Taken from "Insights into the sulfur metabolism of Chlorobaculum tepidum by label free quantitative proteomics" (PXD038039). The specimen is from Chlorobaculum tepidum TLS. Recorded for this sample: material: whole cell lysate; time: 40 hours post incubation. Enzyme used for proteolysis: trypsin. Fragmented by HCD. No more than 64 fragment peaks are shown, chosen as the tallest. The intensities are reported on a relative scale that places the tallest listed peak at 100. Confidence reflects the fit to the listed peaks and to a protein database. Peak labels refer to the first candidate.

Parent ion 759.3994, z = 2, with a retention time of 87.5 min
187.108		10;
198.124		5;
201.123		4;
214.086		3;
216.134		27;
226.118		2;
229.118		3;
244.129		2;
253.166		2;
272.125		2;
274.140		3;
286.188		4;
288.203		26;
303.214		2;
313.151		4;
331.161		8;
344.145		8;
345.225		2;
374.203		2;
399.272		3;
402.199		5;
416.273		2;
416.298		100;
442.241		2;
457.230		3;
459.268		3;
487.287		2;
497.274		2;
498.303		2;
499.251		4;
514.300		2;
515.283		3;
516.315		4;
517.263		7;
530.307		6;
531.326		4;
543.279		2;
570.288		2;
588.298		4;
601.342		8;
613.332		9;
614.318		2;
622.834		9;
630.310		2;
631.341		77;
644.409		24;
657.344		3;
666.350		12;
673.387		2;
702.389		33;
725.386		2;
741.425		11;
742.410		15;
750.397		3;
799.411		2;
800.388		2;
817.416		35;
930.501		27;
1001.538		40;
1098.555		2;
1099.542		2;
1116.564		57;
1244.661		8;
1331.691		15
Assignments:
- 345.225: y3 +AVR
- 459.268: y4 +N
- 530.307: y5 +A
- 601.342: y6 +A
- 702.389: y7 +T
- 817.416: y8 +D
- 930.501: y9 +L
- 1001.538: y10 +A
- 1116.564: y11 +D
- 1244.661: y12 +K
- 622.834: y12++
- 1331.691: y13 +S
- 666.350: y13++
- 187.108: b2 +SV
- 274.140: b3 +S
- 517.263: b5 +KD
- 588.298: b6 +A
- 442.241: y4-NH3
- 799.411: y8-H2O
- 800.388: y8-NH3
- 1098.555: y11-H2O
- 1099.542: y11-NH3
- 614.318: y12-NH3++
- 657.344: y13-H2O++
- 499.251: b5-H2O
- 570.288: b6-H2O
- 750.397: p-H2O++
- 198.124: SK-H2O internal
- 201.123: LD-CO internal
- 216.134: SK internal
- 229.118: LD internal
- 244.129: KD internal
- 313.151: SKD-H2O internal
- 331.161: SKD internal
- 402.199: SKDA internal
Possible identities: {"SVSKDALDTAANAVR": "confident"}
Explained intensity: 53% | Cleavages seen: 11 of 14 | Protein: ABC-type export system, membrane fusion protein (CT0553, Q8KEX9) | Position in protein: 135-149 | Protein's organism: Chlorobaculum tepidum | Neutral mass: 1516.784 Da | Residues the ladder does not order: S1-V2, A13-R15